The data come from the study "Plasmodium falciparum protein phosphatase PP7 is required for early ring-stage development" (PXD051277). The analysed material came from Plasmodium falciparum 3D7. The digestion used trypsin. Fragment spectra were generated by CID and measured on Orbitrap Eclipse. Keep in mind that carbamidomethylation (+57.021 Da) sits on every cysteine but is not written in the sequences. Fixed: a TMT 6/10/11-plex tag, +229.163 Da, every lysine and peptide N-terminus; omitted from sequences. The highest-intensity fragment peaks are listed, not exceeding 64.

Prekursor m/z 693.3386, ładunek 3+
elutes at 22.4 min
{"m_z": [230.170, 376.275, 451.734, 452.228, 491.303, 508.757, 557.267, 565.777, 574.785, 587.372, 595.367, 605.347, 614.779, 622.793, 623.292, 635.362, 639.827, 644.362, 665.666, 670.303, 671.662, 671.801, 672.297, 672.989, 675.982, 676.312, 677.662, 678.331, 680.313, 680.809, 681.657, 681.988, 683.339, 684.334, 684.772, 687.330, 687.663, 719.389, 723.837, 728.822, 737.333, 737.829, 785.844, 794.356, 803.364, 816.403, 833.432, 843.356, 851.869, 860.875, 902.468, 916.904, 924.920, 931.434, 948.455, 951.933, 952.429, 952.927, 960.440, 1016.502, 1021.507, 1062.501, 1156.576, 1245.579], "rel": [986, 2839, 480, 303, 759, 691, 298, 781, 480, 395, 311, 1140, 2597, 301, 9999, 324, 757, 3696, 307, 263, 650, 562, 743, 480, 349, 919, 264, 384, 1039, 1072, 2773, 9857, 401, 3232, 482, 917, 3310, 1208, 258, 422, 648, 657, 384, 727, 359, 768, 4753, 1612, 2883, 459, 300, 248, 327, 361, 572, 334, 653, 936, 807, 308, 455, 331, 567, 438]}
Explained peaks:
m/z 376.275: y1
m/z 491.303: y2
m/z 605.347: y3
m/z 719.389: y4
m/z 833.432: y5
m/z 948.455: y6
m/z 1062.501: y7
m/z 902.468: b6
m/z 451.734: b6(2+)
m/z 1016.502: b7
m/z 508.757: b7(2+)
m/z 565.777: b8(2+)
m/z 1245.579: b9
m/z 623.292: b9(2+)
m/z 680.313: b10(2+)
m/z 737.333: b11(2+)
m/z 794.356: b12(2+)
m/z 851.869: b13(2+)
m/z 816.403: y5-NH3
m/z 931.434: y6-NH3
m/z 557.267: b8-NH3(2+)
m/z 614.779: b9-NH3(2+)
m/z 671.801: b10-NH3(2+)
m/z 728.822: b11-NH3(2+)
m/z 785.844: b12-NH3(2+)
m/z 843.356: b13-NH3(2+)
m/z 687.330: parent-H2O(3+)
m/z 687.663: parent-NH3(3+)
m/z 230.170: whole tag
m/z 672.297: b10-NH3(2+) 13C
m/z 680.809: b10(2+) 13C
m/z 737.829: b11(2+) 13C
Ranked matches:
1. RSSNNNNNDNNNDK (confidence 99%)
Mods: only the fixed ones | Share of listed intensity explained: 58% | Bond coverage: 8 of 13 | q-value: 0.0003 | Observed mass: 2076.994 Da | Stretches of unproven order: R1-N6